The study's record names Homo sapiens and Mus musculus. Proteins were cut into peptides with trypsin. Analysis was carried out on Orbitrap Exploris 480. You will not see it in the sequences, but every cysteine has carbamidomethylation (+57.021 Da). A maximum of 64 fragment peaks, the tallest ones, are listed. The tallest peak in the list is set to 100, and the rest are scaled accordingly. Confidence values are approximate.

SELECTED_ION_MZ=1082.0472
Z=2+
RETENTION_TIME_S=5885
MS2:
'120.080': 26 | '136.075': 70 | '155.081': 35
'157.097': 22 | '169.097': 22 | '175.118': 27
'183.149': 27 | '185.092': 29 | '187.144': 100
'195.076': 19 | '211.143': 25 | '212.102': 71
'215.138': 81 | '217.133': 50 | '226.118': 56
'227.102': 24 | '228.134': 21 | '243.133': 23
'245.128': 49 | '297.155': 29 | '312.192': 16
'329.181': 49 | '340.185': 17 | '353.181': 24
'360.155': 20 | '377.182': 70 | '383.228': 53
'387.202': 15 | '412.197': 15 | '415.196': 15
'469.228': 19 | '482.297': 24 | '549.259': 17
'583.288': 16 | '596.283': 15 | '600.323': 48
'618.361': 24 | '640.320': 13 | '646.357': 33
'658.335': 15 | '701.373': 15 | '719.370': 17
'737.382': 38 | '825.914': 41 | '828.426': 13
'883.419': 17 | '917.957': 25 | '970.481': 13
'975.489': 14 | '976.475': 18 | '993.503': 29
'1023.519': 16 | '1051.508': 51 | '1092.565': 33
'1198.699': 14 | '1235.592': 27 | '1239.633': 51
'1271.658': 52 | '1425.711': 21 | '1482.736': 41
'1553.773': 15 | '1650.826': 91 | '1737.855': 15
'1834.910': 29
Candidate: TLNPSPAGWFVQQHPELEL
P(correct): 0.99
Other candidates: none found
Modified residues: none | Chemical formula: C100H147N25O29 | Share of listed intensity explained: 48% | Bonds covered: 12 of 18 | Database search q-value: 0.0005
Peak assignments: 120.080 -> F immonium; 187.144 -> a2; 215.138 -> b2; 226.118 -> internal PAG; 243.133 -> y2-H2O; 329.181 -> b3; 340.185 -> internal PEL; 353.181 -> internal PSPA; 412.197 -> internal PAGW; 469.228 -> internal PELE; 596.283 -> internal PSPAGW; 600.323 -> y5; 658.335 -> internal PAGWFV; 719.370 -> y6-H2O; 737.382 -> y6; 825.914 -> y14²⁺; 917.957 -> y16²⁺; 975.489 -> y8-H2O; 976.475 -> y8-NH3; 993.503 -> y8; 1092.565 -> y9; 1239.633 -> y10; 1425.711 -> y11; 1482.736 -> y12; 1553.773 -> y13; 1650.826 -> y14; 1737.855 -> y15; 1834.910 -> y16